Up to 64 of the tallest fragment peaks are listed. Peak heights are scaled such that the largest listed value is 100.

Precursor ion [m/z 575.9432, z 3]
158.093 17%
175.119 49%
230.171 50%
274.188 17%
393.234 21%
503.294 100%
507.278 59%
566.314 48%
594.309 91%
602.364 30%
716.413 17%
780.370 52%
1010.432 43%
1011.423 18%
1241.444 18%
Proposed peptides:
1. [TMT6plex]-YNSADDDNVTQVR [99%]
Formula: C68[13C]4H113N20[15N]O28; Monoisotopic mass: 1724.8168 Da; Precursor mass error: -5.3 ppm; Bond coverage: 9 of 12; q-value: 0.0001; Source protein: Catalase (cat, Q9PT92); Residues: 432-444; Taxon: Danio rerio; Observed mass: 1724.808 Da; Residues the ladder does not order: A4-D5, T10-Q11
Identified fragments: 503.294 -> y4, 594.309 -> b3, 507.278 -> b2, 780.370 -> b5, 230.171 -> whole tag, 175.119 -> y1, 566.314 -> a3, 1010.432 -> b7, 602.364 -> y5, 393.234 -> b1, 274.188 -> y2, 716.413 -> y6, 158.093 -> y1-NH3

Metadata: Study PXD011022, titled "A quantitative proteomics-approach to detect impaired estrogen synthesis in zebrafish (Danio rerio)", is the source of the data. Taxon: Danio rerio. The sample: material: liver; time: 21 days exposure. Digestion of the proteins employed trypsin. Instrument of acquisition: Q Exactive.